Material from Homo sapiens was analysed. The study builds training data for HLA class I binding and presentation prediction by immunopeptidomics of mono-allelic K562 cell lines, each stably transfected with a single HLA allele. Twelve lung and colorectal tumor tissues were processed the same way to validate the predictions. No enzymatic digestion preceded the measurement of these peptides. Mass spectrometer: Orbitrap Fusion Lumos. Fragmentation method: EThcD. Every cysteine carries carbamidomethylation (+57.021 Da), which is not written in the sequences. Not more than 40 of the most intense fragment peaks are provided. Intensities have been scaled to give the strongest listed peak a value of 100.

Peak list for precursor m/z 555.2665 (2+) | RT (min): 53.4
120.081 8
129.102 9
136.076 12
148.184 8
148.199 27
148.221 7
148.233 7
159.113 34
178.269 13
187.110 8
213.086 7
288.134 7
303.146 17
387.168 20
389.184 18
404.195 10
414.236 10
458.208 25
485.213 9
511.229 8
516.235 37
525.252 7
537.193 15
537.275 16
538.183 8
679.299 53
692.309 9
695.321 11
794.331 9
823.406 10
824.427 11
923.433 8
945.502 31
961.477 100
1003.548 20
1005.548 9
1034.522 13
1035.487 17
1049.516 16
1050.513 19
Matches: {"SVIDYQTHF": "confident"}
Formula: C51H72N12O16 | Theoretical neutral mass: 1108.5189 Da | Mass error: -0.4 ppm | Share of listed intensity explained: 50% | Backbone bonds with an ion: 7 of 8 | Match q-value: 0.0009 | From protein: Transmembrane emp24 domain-containing protein 7 (TMED7, Q9Y3B3) | Location: 160-168 | Species: Homo sapiens
Matched peaks:
120.081 8 immonium F
129.102 9 ?
136.076 12 immonium Y
148.184 8 ?
148.199 27 ?
148.221 7 ?
148.233 7 ?
159.113 34 a2
178.269 13 ?
187.110 8 b2
213.086 7 ?
288.134 7 z2+H
303.146 17 y2
387.168 20 ?
389.184 18 z3+H
404.195 10 y3
414.236 10 ?
458.208 25 ?
485.213 9 ?
511.229 8 ?
516.235 37 z4
525.252 7 ?
537.193 15 ?
537.275 16 ?
538.183 8 ?
679.299 53 z5
692.309 9 ?
695.321 11 y5
794.331 9 z6
823.406 10 ?
824.427 11 c7
923.433 8 y7
945.502 31 ?
961.477 100 c8
1003.548 20 ?
1005.548 9 ?
1034.522 13 ?
1035.487 17 ?
1049.516 16 ?
1050.513 19 ?